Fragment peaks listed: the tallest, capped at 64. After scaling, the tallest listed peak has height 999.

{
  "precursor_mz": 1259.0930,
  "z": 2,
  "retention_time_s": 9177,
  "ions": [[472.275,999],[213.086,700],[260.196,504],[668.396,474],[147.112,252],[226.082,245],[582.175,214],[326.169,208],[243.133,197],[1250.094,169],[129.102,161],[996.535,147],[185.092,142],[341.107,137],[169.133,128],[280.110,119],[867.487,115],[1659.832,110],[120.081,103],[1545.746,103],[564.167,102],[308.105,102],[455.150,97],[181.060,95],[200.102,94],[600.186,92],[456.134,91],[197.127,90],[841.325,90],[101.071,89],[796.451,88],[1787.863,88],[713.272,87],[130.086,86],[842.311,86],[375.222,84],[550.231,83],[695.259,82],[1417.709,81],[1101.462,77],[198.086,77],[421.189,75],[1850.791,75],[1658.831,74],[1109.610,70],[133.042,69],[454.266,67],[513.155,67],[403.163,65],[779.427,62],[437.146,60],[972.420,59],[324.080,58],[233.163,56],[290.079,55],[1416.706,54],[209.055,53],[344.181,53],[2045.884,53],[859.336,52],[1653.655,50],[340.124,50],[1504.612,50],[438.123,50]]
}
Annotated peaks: 147.112: y1, 260.196: y2, 375.222: y3, 472.275: y4, 668.396: y6, 796.451: y7, 867.487: y8, 996.535: y9, 1109.610: y10, 1416.706: y12, 1545.746: y13, 1658.831: y14, 1787.863: y15, 859.336: b8, 972.420: b9, 1101.462: b10, 2045.884: b18, 129.102: y1-H2O, 130.086: y1-NH3, 454.266: y4-H2O, 779.427: y7-NH3, 226.082: b2-NH3, 340.124: b3-H2O, 341.107: b3-NH3, 455.150: b4-H2O, 456.134: b4-NH3, 513.155: b5-NH3, 600.186: b6-NH3, 713.272: b7-NH3, 841.325: b8-H2O, 842.311: b8-NH3, 1504.612: b13-NH3, 101.071: a1, 1250.094: parent-H2O^2+, 169.133: int. PV-CO, 185.092: int. PD-CO, 197.127: int. PV, 200.102: int. AQ, 213.086: int. PD, 243.133: int. LE, 280.110: int. C(+57.02)F-CO, 290.079: int. EC(+57.02), 308.105: int. C(+57.02)F, 326.169: int. PDI, 403.163: int. LEC(+57.02), 421.189: int. C(+57.02)FL, 437.146: int. EC(+57.02)F, 550.231: int. LEC(+57.02)F, 120.081: F immonium, 133.042: C(cam) immonium, 1417.709: y12 isotope, 1659.832: y14 isotope
Peptide call: QNDDGSLELEC(+57.02)FLEAQPVPDIK, 0.99
Modified residues: carbamidomethylation on C11
Molecular formula: C108H169N27O40S
Theoretical neutral mass: 2516.1741 Da
Explained intensity: 89%
Cleavages seen: 13 of 21
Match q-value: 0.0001
Observed mass: 2516.171 Da

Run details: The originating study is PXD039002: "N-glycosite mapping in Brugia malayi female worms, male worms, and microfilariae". Species of origin: Brugia malayi. Sample details: material: whole worms; time: adult male; treatment: PNGase F deglycosylation in 18O water; extract: total tryptic peptides (no enrichment). The digest was prepared with trypsin. The data come from Q Exactive.